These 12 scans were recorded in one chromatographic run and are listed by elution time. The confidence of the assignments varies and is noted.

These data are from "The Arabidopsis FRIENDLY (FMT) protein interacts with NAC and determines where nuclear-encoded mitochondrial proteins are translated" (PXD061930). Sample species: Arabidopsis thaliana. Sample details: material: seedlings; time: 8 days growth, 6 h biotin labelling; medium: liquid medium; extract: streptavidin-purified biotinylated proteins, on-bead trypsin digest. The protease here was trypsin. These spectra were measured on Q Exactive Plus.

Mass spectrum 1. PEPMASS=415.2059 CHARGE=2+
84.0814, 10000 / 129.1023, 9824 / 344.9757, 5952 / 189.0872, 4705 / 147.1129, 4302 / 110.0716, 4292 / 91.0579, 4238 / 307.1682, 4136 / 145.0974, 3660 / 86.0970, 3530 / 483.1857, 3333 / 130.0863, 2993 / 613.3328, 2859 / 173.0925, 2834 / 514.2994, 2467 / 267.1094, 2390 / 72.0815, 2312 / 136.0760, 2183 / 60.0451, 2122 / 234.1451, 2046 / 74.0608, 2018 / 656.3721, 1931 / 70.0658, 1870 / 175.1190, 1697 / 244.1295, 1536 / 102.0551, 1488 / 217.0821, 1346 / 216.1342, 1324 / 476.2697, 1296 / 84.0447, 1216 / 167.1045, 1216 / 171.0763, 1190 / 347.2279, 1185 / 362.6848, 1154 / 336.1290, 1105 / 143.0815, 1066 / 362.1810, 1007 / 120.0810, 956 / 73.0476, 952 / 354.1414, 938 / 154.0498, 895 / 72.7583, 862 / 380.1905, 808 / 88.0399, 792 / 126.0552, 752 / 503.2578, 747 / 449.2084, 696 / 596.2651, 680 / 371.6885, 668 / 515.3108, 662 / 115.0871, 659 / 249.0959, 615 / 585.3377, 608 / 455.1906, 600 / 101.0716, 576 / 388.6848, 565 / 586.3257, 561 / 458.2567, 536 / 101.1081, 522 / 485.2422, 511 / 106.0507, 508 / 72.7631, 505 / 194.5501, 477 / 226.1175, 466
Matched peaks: 147.1129 y1; 234.1451 y2; 347.2279 y3; 476.2697 y4; 613.3328 y5; 307.1682 y5(2+); 371.6885 y6(2+); 217.0821 b2; 354.1414 b3; 483.1857 b4; 596.2651 b5; 129.1023 y1-H2O; 130.0863 y1-NH3; 216.1342 y2-H2O; 458.2567 y4-H2O; 362.6848 y6-H2O(2+); 336.1290 b3-H2O; 60.0451 a1; 189.0872 a2; 455.1906 a4; 362.1810 HEI-H2O internal; 380.1905 HEI internal; 84.0447 Imm-E-H2O; 84.0814 Imm-K-NH3; 86.0970 Imm-L/I; 101.1081 Imm-K; 102.0551 Imm-E; 110.0716 Imm-H
Candidate peptides: {"SEHEISK": "high, 99%"}
Modifications: none
Molecular formula: C34H56N10O14

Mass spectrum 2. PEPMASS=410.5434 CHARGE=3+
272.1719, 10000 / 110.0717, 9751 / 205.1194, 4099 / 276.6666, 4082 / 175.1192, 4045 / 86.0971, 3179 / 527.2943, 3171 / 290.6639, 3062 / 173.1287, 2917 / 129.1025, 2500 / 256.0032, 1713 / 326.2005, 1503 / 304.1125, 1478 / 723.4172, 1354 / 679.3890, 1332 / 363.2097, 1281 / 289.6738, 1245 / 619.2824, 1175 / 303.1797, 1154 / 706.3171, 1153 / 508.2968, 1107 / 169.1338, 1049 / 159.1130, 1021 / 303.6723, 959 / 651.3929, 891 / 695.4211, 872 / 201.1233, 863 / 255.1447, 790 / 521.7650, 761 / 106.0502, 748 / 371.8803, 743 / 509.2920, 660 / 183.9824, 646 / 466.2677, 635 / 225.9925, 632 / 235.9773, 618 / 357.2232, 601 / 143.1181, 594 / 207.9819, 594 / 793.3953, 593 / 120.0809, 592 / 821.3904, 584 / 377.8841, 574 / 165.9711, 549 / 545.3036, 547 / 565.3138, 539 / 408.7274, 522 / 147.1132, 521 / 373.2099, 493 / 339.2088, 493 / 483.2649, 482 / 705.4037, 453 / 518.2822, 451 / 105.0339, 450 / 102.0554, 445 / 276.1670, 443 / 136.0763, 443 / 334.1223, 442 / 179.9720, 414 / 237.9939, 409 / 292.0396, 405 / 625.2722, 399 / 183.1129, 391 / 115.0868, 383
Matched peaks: 175.1192 y1; 272.1719 y2; 205.1194 y3(2+); 508.2968 y4; 303.1797 y5(2+); 201.1233 b2; 357.2232 b3; 625.2722 b5; 821.3904 b7; 255.1447 y2-NH3; 466.2677 y8-H3PO4(2+); 183.1129 b2-H2O; 527.2943 b5-H3PO4; 723.4172 b7-H3PO4; 173.1287 a2; 793.3953 a7; 377.8841 precursor-H3PO4(3+); 86.0971 Imm-L/I; 110.0717 Imm-H
Candidate peptides: {"SLRTS[Phospho]PVHPR": "fairly high, 85%", "SLRT[Phospho]SPVHPR": "very low, 15%"}
Too few site-determining ions to place the modification firmly.
Modifications: phosphorylation on S5
Molecular formula: C49H85N18O17P

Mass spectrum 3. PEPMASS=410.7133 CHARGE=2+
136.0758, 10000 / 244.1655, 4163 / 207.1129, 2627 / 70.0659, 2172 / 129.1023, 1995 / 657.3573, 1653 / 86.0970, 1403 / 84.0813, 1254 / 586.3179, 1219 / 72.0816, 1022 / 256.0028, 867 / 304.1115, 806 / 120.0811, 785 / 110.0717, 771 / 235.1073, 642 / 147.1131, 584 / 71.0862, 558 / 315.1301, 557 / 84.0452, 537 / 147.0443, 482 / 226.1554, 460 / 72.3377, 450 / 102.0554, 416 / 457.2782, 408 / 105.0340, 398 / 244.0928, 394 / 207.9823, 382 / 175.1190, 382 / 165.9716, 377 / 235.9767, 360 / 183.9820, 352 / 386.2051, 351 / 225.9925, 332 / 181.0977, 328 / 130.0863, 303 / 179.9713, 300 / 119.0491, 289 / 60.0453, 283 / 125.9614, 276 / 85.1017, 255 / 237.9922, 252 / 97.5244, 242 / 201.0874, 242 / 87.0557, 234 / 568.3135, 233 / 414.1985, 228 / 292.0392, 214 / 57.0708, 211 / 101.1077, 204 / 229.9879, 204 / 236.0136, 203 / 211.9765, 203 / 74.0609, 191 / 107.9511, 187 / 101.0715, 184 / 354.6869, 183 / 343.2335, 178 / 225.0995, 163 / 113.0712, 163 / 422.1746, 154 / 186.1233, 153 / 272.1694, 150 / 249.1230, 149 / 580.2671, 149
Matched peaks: 147.1131 y1; 244.1655 y2; 343.2335 y3; 457.2782 y4; 586.3179 y5; 657.3573 y6; 235.1073 b2; 129.1023 y1-H2O; 130.0863 y1-NH3; 226.1554 y2-H2O; 568.3135 y5-H2O; 207.1129 a2; 201.0874 AE internal; 244.0928 EN internal; 315.1301 AEN internal; 414.1985 AENV internal; 70.0659 Imm-P; 72.0816 Imm-V; 84.0452 Imm-E-H2O; 84.0813 Imm-K-NH3; 87.0557 Imm-N; 101.1077 Imm-K; 102.0554 Imm-E; 136.0758 Imm-Y
Candidate peptides: {"YAENVPK": "high, 99%"}
Modifications: none
Molecular formula: C37H57N9O12

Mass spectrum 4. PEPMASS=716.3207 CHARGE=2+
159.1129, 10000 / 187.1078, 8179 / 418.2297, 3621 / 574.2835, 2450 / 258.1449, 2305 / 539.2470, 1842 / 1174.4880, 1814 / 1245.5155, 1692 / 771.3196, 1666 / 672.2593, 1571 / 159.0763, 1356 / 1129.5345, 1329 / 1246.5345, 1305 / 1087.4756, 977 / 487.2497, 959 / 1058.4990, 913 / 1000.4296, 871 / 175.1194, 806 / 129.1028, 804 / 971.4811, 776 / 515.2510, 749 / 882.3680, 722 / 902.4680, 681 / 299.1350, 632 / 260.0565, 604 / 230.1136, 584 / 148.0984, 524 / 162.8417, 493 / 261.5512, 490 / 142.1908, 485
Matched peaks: 418.2297 y4; 672.2593 y6; 771.3196 y7; 1000.4296 y9; 1087.4756 y10; 1174.4880 y11; 1245.5155 y12; 187.1078 b2; 258.1449 b3; 129.1028 y1-H2O; 487.2497 y5-H3PO4; 574.2835 y6-H3PO4; 882.3680 y8-NH3; 902.4680 y9-H3PO4; 515.2510 b6-H2O; 159.1129 a2; 159.0763 AS internal; 230.1136 TQ internal
Candidate peptides: {"SVASSTQVSS[Phospho]PSSK": "fairly high, 95%"}
Modifications: phosphorylation on S10
Molecular formula: C54H95N16O27P

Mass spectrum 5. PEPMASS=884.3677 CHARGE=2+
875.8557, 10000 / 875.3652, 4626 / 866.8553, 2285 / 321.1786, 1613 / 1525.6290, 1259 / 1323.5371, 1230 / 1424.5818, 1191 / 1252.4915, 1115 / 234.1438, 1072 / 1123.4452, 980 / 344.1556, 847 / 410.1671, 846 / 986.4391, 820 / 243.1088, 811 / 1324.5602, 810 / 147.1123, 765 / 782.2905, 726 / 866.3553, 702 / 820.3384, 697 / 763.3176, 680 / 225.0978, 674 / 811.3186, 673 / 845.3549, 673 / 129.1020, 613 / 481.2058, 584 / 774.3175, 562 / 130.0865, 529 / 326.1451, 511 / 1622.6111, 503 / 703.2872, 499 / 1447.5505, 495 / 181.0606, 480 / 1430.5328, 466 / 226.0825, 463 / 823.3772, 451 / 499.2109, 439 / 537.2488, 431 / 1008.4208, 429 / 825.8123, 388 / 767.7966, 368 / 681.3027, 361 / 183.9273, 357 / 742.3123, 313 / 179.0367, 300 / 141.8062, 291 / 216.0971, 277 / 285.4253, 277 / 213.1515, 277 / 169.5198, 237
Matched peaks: 147.1123 y1; 234.1438 y2; 321.1786 y3; 537.2488 y5; 681.3027 y7; 823.3772 y9; 986.4391 y10; 1123.4452 y11; 1252.4915 y12; 1323.5371 y13; 1424.5818 y14; 1525.6290 y15; 763.3176 y15(2+); 820.3384 y16(2+); 243.1088 b2; 344.1556 b3; 782.2905 b7; 1447.5505 b14; 129.1020 y1-H2O; 130.0865 y1-NH3; 811.3186 y16-H2O(2+); 225.0978 b2-H2O; 226.0825 b2-NH3; 326.1451 b3-H2O; 499.2109 b5-NH3; 1430.5328 b14-NH3; 875.3652 precursor-H2O(2+); 875.8557 precursor-NH3(2+); 216.0971 NT internal
Candidate peptides: {"QNTTAEDYAAGSSESSK, carrying a sodium ion in place of a proton (+21.982 Da) at an undetermined site": "fairly high, 90%"}

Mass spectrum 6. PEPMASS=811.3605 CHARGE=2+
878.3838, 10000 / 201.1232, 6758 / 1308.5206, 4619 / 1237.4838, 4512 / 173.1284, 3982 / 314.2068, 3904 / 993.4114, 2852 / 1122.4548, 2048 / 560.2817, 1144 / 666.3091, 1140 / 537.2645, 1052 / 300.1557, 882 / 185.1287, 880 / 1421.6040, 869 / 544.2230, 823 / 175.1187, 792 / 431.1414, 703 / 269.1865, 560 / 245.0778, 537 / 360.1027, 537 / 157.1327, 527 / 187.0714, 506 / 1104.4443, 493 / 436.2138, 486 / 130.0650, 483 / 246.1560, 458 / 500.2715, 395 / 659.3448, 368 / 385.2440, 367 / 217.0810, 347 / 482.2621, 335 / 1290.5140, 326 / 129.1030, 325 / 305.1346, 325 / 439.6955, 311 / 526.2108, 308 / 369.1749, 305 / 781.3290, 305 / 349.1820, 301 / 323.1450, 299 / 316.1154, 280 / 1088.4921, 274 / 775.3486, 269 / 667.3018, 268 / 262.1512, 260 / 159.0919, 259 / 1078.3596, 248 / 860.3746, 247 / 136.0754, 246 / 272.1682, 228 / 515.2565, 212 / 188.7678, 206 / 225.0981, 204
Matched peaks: 175.1187 y1; 262.1512 y2; 349.1820 y3; 436.2138 y4; 537.2645 y5; 666.3091 y6; 781.3290 y7; 878.3838 y8; 439.6955 y8(2+); 993.4114 y9; 1122.4548 y10; 1237.4838 y11; 1308.5206 y12; 1421.6040 y13; 201.1232 b2; 314.2068 b3; 385.2440 b4; 500.2715 b5; 860.3746 y8-H2O; 1104.4443 y10-H2O; 1290.5140 y12-H2O; 482.2621 b5-H2O; 173.1284 a2; 157.1327 LA-CO internal; 185.1287 LA internal; 187.0714 AD internal; 217.0810 DE-CO internal; 245.0778 DE internal; 300.1557 LAD internal; 316.1154 ADE internal; 360.1027 DED internal; 431.1414 ADED internal
Candidate peptides: {"SLLADEDPDETSSSR": "high, 99%"}
Modifications: none
Molecular formula: C64H104N18O31

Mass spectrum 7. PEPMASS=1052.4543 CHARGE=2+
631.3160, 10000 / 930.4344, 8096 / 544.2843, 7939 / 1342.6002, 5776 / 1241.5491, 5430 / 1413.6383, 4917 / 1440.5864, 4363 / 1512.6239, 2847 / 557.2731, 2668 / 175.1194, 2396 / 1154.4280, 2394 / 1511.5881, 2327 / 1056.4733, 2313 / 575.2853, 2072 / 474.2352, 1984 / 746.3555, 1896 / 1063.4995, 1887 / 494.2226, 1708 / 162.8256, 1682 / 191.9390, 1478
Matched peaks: 175.1194 y1; 544.2843 y5; 631.3160 y6; 746.3555 y7; 930.4344 y9; 1154.4280 y11; 1440.5864 y14; 1511.5881 y15; 494.2226 b5; 1056.4733 y11-H3PO4; 1241.5491 y13-H3PO4; 1342.6002 y14-H3PO4; 1413.6383 y15-H3PO4; 575.2853 b6-H2O
Candidate peptides: {"TSGFTVATGQGS[Phospho]PSDSPGTNR": "fairly high, 95%"}
Modifications: phosphorylation on S12
Molecular formula: C82H131N26O37P

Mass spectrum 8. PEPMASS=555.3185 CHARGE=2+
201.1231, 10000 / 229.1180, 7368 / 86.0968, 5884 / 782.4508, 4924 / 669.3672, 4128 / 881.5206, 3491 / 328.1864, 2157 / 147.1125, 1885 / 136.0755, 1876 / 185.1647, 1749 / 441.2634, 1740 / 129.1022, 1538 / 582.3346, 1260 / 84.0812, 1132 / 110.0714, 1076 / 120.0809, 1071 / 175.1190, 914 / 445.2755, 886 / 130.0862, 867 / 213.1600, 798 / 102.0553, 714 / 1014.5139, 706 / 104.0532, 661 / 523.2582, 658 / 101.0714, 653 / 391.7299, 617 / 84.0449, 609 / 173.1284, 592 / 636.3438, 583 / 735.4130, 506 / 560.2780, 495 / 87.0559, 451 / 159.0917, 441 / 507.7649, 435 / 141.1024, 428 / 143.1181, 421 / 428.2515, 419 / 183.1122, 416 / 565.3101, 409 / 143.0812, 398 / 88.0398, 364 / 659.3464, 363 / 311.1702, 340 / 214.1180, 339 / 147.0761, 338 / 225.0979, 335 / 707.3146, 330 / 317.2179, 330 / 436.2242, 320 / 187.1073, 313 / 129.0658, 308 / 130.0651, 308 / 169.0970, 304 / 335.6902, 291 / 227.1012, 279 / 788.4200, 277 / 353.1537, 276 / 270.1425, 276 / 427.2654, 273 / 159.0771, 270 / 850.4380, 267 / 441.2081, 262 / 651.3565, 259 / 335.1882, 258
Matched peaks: 147.1125 y1; 317.2179 y3; 445.2755 y4; 582.3346 y5; 669.3672 y6; 335.1882 y6(2+); 782.4508 y7; 391.7299 y7(2+); 881.5206 y8; 229.1180 b2; 328.1864 b3; 850.4380 b8; 129.1022 y1-H2O; 130.0862 y1-NH3; 427.2654 y4-H2O; 428.2515 y4-NH3; 565.3101 y5-NH3; 651.3565 y6-H2O; 88.0398 a1; 201.1231 a2; 185.1647 IV-CO internal; 213.1600 IV internal; 225.0979 SH internal; 353.1537 SHQ internal; 84.0449 Imm-Q-NH3; 84.0812 Imm-K-NH3; 86.0968 Imm-L/I; 101.0714 Imm-Q; 110.0714 Imm-H
Candidate peptides: {"DIVLSHQGIK": "high, 99%"}
Modifications: none
Molecular formula: C49H84N14O15

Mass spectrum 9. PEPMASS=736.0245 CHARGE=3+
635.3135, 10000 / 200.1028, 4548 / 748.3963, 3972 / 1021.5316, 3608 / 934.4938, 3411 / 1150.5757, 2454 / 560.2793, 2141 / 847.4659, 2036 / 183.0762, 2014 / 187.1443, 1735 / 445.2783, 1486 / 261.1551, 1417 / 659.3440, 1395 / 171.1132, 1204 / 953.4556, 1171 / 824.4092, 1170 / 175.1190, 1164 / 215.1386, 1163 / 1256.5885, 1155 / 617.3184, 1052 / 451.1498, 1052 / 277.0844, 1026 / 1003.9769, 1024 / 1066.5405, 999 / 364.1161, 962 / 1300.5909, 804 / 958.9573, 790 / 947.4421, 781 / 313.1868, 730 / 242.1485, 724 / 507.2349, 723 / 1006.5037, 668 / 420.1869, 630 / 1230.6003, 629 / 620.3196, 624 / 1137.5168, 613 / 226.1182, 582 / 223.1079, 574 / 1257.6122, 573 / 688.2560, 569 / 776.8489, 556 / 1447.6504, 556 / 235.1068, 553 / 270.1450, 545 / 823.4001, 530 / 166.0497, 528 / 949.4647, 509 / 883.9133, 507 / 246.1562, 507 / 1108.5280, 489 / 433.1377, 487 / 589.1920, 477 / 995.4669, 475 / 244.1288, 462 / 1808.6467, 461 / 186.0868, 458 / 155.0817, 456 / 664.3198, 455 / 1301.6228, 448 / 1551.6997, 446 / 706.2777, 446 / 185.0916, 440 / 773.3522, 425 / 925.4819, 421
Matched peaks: 261.1551 y2; 445.2783 y4; 617.3184 y6; 1137.5168 y10; 1300.5909 y11; 1551.6997 y13; 947.4421 y17(2+); 1003.9769 y18(2+); 200.1028 b2; 313.1868 b3; 244.1288 y2-NH3; 995.4669 y18-NH3(2+); 183.0762 b2-NH3; 242.1485 LGA internal
Candidate peptides: {"AQLGATLNHYNNEYGN[Deamidated]AINK": "medium, 80%", "AQLGATLNHYN[Deamidated]NEYGNAINK": "very low, 5%"}
Too few site-determining ions to place the modification firmly.

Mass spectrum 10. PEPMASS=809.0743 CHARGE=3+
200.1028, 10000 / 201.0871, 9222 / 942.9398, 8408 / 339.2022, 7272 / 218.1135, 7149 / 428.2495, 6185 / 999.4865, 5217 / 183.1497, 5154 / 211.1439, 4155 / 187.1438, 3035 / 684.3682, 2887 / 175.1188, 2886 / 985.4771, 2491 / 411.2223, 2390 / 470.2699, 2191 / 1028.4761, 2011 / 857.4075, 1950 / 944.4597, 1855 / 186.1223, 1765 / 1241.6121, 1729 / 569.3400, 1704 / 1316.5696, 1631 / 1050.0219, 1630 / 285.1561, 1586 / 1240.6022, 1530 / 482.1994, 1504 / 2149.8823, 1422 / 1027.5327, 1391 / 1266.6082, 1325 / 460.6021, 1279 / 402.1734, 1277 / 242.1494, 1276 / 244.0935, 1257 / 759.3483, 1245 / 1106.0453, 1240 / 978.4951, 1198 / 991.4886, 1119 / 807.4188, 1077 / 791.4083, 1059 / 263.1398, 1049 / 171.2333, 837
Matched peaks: 218.1135 y2; 428.2495 y4; 186.1223 b2; 470.2699 b5; 569.3400 b6; 684.3682 b7; 1028.4761 b11; 1240.6022 b13; 942.9398 b18(2+); 999.4865 b19(2+); 200.1028 y2-H2O; 201.0871 y2-NH3; 411.2223 y4-NH3; 183.1497 IP-CO internal; 211.1439 IP internal; 242.1494 IQ internal; 244.0935 QD internal; 263.1398 VY internal; 285.1561 GQV internal; 339.2022 PIQ internal; 482.1994 THQD internal; 1241.6121 b13+i
Candidate peptides: {"GKGQVVDGDN[Deamidated]GIVYTHQDIPIQA": "low, 60%"}

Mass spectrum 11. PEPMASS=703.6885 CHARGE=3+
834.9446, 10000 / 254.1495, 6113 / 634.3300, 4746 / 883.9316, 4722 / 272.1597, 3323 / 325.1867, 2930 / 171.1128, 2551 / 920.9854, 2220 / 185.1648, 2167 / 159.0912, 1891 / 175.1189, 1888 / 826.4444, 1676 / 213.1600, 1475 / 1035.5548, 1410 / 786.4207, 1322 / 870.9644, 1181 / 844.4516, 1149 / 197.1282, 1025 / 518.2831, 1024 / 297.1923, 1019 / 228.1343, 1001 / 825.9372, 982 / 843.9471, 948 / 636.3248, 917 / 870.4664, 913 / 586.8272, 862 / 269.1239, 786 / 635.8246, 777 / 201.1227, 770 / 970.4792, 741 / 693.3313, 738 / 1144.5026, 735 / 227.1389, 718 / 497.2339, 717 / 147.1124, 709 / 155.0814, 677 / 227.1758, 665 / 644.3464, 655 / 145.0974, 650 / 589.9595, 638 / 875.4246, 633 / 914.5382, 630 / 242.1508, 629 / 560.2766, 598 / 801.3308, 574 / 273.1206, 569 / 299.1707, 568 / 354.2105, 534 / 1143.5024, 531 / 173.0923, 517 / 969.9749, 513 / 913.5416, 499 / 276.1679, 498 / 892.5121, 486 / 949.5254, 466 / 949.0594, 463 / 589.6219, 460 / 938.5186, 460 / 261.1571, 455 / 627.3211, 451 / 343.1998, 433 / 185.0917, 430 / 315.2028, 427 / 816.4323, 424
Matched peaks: 175.1189 y1; 276.1679 y2; 634.3300 y5; 801.3308 y6; 635.8246 y10(2+); 693.3313 y11(2+); 883.9316 y15(2+); 969.9749 y17(2+); 171.1128 b2; 272.1597 b3; 343.1998 b4; 816.4323 y7-H3PO4; 586.8272 y10-H3PO4(2+); 644.3464 y11-H3PO4(2+); 786.4207 y14-H3PO4(2+); 834.9446 y15-H3PO4(2+); 875.4246 y15-NH3(2+); 870.4664 y16-H3PO4(2+); 920.9854 y17-H3PO4(2+); 254.1495 b3-H2O; 325.1867 b4-H2O; 315.2028 a4; 145.0974 TA-CO internal; 155.0814 PG internal; 173.0923 TA internal; 201.1227 SL internal; 228.1343 NI internal; 269.1239 PGN internal; 497.2339 PGNID internal; 636.3248 y10(2+)+i; 870.9644 y16-H3PO4(2+)+i; 970.4792 y17(2+)+i
Candidate peptides: {"GITAPGNIDSLRLS[Phospho]PNFTR": "high, 98%"}
Modifications: phosphorylation on S14
Molecular formula: C88H146N27O31P

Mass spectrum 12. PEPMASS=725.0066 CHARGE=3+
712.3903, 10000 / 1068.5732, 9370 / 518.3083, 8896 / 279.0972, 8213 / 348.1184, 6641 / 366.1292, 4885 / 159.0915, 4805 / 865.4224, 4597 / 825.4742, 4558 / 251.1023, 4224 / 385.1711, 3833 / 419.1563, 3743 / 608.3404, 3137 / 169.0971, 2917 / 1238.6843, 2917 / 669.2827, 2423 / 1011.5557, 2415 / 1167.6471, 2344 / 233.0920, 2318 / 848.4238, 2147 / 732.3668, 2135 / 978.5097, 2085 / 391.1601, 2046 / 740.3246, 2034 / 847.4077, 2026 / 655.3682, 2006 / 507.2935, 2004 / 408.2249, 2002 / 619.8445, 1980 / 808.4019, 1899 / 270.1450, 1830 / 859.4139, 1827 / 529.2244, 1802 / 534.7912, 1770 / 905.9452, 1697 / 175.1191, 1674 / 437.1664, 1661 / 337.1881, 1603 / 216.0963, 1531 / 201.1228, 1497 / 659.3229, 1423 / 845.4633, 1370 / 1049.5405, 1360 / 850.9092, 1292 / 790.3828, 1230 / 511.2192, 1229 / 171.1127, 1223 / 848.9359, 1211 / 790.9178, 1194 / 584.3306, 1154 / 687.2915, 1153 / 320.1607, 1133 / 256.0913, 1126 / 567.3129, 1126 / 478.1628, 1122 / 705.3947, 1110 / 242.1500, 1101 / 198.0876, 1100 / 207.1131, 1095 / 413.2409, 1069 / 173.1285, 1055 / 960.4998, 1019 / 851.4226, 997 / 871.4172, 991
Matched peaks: 175.1191 y1; 518.3083 y4; 655.3682 y5; 712.3903 y6; 825.4742 y7; 413.2409 y7(2+); 1011.5557 y8; 1068.5732 y9; 534.7912 y9(2+); 1167.6471 y10; 584.3306 y10(2+); 1238.6843 y11; 619.8445 y11(2+); 790.9178 y15(2+); 848.4238 y16(2+); 905.9452 y17(2+); 216.0963 b3; 478.1628 b5; 198.0876 b3-H2O; 242.1500 GIA internal; 159.0915 Imm-W
Candidate peptides: {"AGSM[Oxidation]DN[Deamidated]GDGIAVGWLGHPVFR": "fairly high, 95%"}
Modifications: oxidation on M4 and deamidation on N6
Molecular formula: C95H141N27O30S
Source protein: Photosystem II CP47 reaction center protein (psbB, P56777)
Species: Arabidopsis thaliana